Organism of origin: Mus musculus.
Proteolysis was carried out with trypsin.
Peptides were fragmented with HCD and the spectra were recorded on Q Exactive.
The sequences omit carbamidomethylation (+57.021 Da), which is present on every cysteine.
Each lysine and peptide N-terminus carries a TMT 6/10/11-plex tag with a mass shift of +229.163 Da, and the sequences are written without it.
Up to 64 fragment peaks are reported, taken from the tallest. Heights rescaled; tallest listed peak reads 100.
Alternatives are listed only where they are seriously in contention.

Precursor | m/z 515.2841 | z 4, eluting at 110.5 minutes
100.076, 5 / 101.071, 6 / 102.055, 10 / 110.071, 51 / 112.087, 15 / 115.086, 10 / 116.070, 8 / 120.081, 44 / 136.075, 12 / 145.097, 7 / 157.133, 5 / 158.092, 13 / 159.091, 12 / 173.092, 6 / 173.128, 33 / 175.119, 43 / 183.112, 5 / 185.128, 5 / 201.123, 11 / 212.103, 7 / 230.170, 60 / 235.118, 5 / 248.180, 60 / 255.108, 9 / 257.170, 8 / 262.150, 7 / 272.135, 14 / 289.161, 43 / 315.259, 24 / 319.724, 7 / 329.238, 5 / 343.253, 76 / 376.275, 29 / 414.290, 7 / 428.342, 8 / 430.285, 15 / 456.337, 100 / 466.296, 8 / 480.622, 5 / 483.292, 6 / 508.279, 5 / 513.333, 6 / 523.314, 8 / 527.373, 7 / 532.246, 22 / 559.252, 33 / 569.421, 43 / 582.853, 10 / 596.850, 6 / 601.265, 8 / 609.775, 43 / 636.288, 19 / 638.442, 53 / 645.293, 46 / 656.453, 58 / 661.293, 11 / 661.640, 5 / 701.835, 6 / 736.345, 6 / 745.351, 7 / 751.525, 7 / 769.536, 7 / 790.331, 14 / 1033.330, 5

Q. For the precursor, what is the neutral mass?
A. M = (m/z − 1.00728) × 4 = 2057.107 Da.

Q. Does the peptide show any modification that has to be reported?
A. No, nothing to report.

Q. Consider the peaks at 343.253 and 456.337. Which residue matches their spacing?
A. Difference 113.084, in line with leucine or isoleucine (L/I) (residue mass 113.084).

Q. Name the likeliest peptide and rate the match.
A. ILISLATGNREEGGENR (99%)

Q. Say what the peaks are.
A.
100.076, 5 [none] / 101.071, 6 [none] / 102.055, 10 [Imm-E] / 110.071, 51 [none] / 112.087, 15 [Imm-R-NH3] / 115.086, 10 [none] / 116.070, 8 [none] / 120.081, 44 [none] / 136.075, 12 [none] / 145.097, 7 [AT-CO internal] / 157.133, 5 [LA-CO internal] / 158.092, 13 [y_1-NH3] / 159.091, 12 [none] / 173.092, 6 [AT internal] / 173.128, 33 [IS-CO internal] / 175.119, 43 [y_1] / 183.112, 5 [IS-H2O internal] / 185.128, 5 [LA internal] / 201.123, 11 [IS internal] / 212.103, 7 [none] / 230.170, 60 [intact tag] / 235.118, 5 [none] / 248.180, 60 [none] / 255.108, 9 [none] / 257.170, 8 [none] / 262.150, 7 [none] / 272.135, 14 [y_2-NH3] / 289.161, 43 [y_2] / 315.259, 24 [a_1] / 319.724, 7 [none] / 329.238, 5 [none] / 343.253, 76 [b_1] / 376.275, 29 [none] / 414.290, 7 [none] / 428.342, 8 [a_2] / 430.285, 15 [none] / 456.337, 100 [b_2] / 466.296, 8 [none] / 480.622, 5 [none] / 483.292, 6 [none] / 508.279, 5 [none] / 513.333, 6 [none] / 523.314, 8 [none] / 527.373, 7 [none] / 532.246, 22 [y_5] / 559.252, 33 [y_10^2] / 569.421, 43 [b_3] / 582.853, 10 [none] / 596.850, 6 [none] / 601.265, 8 [y_11-NH3^2] / 609.775, 43 [y_11^2] / 636.288, 19 [y_12-H2O^2] / 638.442, 53 [b_4-H2O] / 645.293, 46 [y_12^2] / 656.453, 58 [b_4] / 661.293, 11 [y_6] / 661.640, 5 [none] / 701.835, 6 [y_13^2] / 736.345, 6 [y_14-H2O^2] / 745.351, 7 [y_14^2] / 751.525, 7 [b_5-H2O] / 769.536, 7 [b_5] / 790.331, 14 [y_7] / 1033.330, 5 [none]

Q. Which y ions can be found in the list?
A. y1, y2, y5, y6, y7, y10, y11, y12, y13 and y14.